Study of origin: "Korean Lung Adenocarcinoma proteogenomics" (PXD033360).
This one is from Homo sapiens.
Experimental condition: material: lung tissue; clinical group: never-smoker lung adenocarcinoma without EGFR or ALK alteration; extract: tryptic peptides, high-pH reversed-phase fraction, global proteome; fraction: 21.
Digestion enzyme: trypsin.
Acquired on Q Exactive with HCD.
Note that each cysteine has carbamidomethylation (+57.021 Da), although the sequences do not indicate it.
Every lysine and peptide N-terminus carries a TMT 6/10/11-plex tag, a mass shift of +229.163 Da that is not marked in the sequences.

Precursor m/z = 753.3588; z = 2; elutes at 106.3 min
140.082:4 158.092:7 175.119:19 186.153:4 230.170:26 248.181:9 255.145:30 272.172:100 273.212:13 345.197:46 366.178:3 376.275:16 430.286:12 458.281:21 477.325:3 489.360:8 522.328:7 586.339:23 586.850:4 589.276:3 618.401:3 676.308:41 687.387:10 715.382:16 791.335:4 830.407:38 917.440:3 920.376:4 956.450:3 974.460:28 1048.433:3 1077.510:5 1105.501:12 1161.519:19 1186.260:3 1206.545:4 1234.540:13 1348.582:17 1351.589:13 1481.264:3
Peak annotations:
  175.12 y1
  272.17 y2
  589.28 y5
  676.31 y6
  791.34 y7
  920.38 y8
  1048.43 y9
  1161.52 y10
  345.20 b1
  458.28 b2
  586.34 b3
  715.38 b4
  830.41 b5
  917.44 b6
  974.46 b7
  1105.50 b8
  1234.54 b9
  158.09 y1-NH3
  255.15 y2-NH3
  956.45 b7-H2O
  430.29 a2
  687.39 a4
  1077.51 a8
  1206.55 a9
  230.17 cleaved tag
Suggested sequence: DIQEDSGMEPR - 0.99
Formula: C58[13C]4H101N16[15N]O24S | Calculated monoisotopic mass: 1504.7031 Da | Cleavages seen: 10 of 10 | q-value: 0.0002 | Source protein: CAAX prenyl protease 1 homolog (ZMPSTE24, O75844) | Residues: 293-303 | Organism: Homo sapiens | Neutral mass: 1504.703 Da